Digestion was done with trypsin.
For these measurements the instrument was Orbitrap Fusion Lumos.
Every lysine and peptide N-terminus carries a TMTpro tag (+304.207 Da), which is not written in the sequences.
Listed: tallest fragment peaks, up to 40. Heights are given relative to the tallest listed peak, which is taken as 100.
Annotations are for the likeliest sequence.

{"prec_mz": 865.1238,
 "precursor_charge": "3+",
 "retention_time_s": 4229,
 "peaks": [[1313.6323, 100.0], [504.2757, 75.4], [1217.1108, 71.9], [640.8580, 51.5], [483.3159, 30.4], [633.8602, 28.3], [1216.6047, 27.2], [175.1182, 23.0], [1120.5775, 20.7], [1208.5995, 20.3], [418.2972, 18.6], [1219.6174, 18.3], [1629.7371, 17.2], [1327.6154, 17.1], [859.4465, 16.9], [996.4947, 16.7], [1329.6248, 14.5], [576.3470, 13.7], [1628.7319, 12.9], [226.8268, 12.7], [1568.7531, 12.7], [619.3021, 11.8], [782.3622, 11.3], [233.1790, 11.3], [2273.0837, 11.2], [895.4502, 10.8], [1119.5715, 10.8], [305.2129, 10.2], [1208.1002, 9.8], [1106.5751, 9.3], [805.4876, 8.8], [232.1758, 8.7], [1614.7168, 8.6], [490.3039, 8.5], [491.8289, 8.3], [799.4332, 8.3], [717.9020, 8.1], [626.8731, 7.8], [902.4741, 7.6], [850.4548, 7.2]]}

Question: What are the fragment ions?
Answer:
175.12,y1 +R
504.28,y4 +LSE
619.30,y5 +D
782.36,y6 +Y
895.45,y7 +L
996.49,y8 +T
1313.63,y11 +PGY
1614.72,y14 +GED
418.30,b1 +L
717.90,b8²⁺
799.43,b9²⁺ +Y
859.45,precursor-NH3³⁺
305.21,cleaved tag

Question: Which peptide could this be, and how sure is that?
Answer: LKEGEDPGYTLYDLSER, firm

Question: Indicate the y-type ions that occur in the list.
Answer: y1, y4, y5, y6, y7, y8, y11 and y14.

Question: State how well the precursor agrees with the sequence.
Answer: The calculated m/z equals 865.1262; accordingly, the error equals -2.8 ppm.